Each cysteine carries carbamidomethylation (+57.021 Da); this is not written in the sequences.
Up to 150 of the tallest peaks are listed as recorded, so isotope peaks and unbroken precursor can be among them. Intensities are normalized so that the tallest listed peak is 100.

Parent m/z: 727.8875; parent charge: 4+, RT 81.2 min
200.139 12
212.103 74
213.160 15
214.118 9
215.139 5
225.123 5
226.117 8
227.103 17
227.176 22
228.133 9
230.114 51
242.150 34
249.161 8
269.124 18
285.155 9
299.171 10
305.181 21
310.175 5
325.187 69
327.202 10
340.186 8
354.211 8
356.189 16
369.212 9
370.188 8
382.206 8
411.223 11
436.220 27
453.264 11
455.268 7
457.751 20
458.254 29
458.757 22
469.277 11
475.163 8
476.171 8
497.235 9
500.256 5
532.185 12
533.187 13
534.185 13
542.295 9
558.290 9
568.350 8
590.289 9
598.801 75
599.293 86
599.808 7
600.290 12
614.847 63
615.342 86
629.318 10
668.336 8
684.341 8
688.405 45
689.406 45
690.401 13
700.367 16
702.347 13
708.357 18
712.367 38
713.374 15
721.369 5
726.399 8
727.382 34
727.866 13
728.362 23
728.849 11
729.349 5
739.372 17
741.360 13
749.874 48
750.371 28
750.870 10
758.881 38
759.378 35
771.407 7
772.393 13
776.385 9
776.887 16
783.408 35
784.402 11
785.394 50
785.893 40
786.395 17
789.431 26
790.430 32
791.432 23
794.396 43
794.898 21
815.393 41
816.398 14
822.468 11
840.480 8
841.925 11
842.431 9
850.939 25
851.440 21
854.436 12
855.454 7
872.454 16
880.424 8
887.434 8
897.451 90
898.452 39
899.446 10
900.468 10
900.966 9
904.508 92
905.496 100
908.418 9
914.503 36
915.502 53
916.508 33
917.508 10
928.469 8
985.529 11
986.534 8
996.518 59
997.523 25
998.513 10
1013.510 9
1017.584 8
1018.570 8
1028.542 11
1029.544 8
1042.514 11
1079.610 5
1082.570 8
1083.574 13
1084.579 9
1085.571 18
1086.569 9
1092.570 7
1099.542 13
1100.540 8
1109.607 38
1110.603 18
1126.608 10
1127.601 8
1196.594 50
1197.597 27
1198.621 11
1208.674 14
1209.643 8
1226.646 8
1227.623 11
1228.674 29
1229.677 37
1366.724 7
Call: IQNLVDKDSLSSDTALVLVNALYMSAK
How sure: near certain, 99%
Modified residues: none | Chemical formula: C127H214N32O43S | Monoisotopic mass: 2907.5263 Da | Intensity explained: 40% | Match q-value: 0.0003 | Source protein: Serpin domain-containing protein (PSYICH_LOCUS9329, A0A9P0GCA1) | Organism: Psylliodes chrysocephalus | Neutral mass: 2907.521 Da | Order not shown by the fragments: I1-Q2, D6-S9, S11-D13, S25-K27
Assigned peaks:
m/z 897.451: y8
m/z 599.293: y5
m/z 598.801: b11-NH3^2+
m/z 996.518: y9
m/z 1196.594: b11-NH3
m/z 785.394: b15-H2O^2+
m/z 749.874: b14-H2O^2+
m/z 794.396: b15^2+
m/z 785.893: b15-H2O^2+ 13C
m/z 898.452: y8 13C
m/z 758.881: b14^2+
m/z 712.367: y6
m/z 1109.607: y10
m/z 783.408: y7
m/z 759.378: b14^2+ 13C
m/z 242.150: b2
m/z 750.371: b14-H2O^2+ 13C
m/z 436.220: y4
m/z 1197.597: b11-NH3 13C
m/z 850.939: b16^2+
m/z 997.523: y9 13C
m/z 851.440: b16^2+ 13C
m/z 794.898: b15^2+ 13C
m/z 305.181: y3
m/z 1110.603: y10 13C
m/z 708.357: b13^2+
m/z 786.395: b15-H2O^2+ 13C2
m/z 356.189: b3
m/z 713.374: y6 13C
m/z 1208.674: y11
m/z 200.139: y2-H2O
m/z 841.925: b16-H2O^2+
m/z 469.277: b4
m/z 750.870: b14-H2O^2+ 13C2
m/z 299.171: internal NAL
m/z 327.202: internal NLV
m/z 1126.608: b10
m/z 900.468: b17^2+
m/z 842.431: b16-H2O^2+ 13C
m/z 900.966: b17^2+ 13C
m/z 285.155: internal VNA
m/z 1013.510: b9
m/z 880.424: y8-NH3
m/z 568.350: b5
m/z 1092.570: y10-NH3
m/z 225.123: b2-NH3
Probable second peptide in the scan: IATTPLELLSGPAPEPPFLSK, charge 3, m/z 726.74; its peaks: y6 688.405, b7 726.399, y8 914.503, y9 985.529, y12 1226.646

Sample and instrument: The sample was sourced from Psylliodes chrysocephalus. The sample was digested using trypsin. Measured on Q Exactive (HCD).